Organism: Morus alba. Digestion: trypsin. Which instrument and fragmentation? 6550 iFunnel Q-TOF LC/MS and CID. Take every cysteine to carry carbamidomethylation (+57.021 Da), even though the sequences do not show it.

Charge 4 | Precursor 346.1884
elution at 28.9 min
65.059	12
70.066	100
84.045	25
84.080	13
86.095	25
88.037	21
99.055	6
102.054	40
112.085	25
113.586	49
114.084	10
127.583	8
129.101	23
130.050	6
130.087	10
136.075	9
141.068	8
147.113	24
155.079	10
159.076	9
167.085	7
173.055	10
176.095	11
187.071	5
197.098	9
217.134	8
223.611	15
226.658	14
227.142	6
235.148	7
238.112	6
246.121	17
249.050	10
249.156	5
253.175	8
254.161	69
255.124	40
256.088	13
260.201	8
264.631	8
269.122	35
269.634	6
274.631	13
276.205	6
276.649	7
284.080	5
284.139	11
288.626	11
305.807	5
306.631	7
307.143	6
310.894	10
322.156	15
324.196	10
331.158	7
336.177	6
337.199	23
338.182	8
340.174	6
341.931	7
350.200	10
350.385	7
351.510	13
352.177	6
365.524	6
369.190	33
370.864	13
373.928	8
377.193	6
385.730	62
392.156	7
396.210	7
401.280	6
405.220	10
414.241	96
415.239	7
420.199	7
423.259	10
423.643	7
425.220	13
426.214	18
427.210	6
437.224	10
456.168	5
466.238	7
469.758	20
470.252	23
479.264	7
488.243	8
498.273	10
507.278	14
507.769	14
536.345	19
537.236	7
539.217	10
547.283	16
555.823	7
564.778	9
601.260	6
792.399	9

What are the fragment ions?
147.113 = y1, 260.201 = y2, 423.259 = y3, 536.345 = y4, 337.199 = y5++, 385.730 = y6++, 414.241 = y7++, 507.278 = y9++, 564.778 = y10++, 254.161 = b2, 127.583 = b2++, 369.190 = b3, 426.214 = b4, 129.101 = y1-H2O, 130.087 = y1-NH3, 469.758 = y8-H2O++, 470.252 = y8-NH3++, 498.273 = y9-H2O++, 176.095 = b3-H2O++, 537.236 = b5-H2O, 269.122 = b5-H2O++, 341.931 = precursor-NH3++++, 159.076 = GE-CO internal, 173.055 = DG internal, 187.071 = GE internal, 70.066 = imm P, 84.045 = imm E-H2O, 84.080 = imm K-NH3, 86.095 = imm L/I, 102.054 = imm E, 136.075 = imm Y

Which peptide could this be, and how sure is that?
RPDGEGPHIYLK (confident)

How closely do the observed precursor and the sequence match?
Calc. m/z 346.1860, error +6.9 ppm.